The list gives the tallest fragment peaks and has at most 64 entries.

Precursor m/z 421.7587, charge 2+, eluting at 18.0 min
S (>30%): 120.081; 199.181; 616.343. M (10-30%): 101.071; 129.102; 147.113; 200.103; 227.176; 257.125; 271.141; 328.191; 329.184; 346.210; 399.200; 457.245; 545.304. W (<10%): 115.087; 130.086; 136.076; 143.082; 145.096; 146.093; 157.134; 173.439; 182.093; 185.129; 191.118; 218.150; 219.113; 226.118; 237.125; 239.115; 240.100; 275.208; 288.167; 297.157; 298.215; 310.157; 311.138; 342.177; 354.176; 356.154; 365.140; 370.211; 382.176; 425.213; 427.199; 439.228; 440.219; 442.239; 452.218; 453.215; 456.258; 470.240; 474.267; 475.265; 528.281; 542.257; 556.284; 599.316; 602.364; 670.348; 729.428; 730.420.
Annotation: 147.113 (y1 +K), 218.150 (y2 +A), 346.210 (y3 +Q), 474.267 (y4 +Q), 545.304 (y5 +A), 616.343 (y6 +A), 729.428 (y7 +I), 227.176 (b2 +LI), 298.215 (b3 +A), 129.102 (y1-H2O), 130.086 (y1-NH3), 329.184 (y3-NH3), 456.258 (y4-H2O), 457.245 (y4-NH3), 528.281 (y5-NH3), 599.316 (y6-NH3), 199.181 (a2), 115.087 (int(AA-CO)), 143.082 (int(AA)), 157.134 (int(IA-CO)), 185.129 (int(IA)), 200.103 (int(AQ)), 257.125 (int(QQ)), 271.141 (int(AAQ)), 399.200 (int(AAQQ)), 101.071 (Q immonium)
Candidates, best first:
- LIAAQQAK (99%)
Modifications: none; Theoretical neutral mass: 841.5022 Da; Mass error: +0.8 ppm; Explained intensity: 66%; Bonds covered: 7 of 7; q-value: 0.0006; Protein: Peptidase, M23 family (HMPREF0397_0565, D5RBI0); Protein positions: 199-206; Taxon: Fusobacterium nucleatum; Precursor neutral mass: 841.503 Da; Order taken from the database: none

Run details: Derived from Fusobacterium nucleatum subsp. nucleatum ATCC 23726. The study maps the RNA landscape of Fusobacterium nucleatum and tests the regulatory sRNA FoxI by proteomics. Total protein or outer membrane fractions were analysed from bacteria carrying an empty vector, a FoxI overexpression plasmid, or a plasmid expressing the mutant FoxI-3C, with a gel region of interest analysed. Sample details: strain: ATCC 23726. Digested with trypsin. Instrument: Orbitrap Fusion; fragmentation: HCD.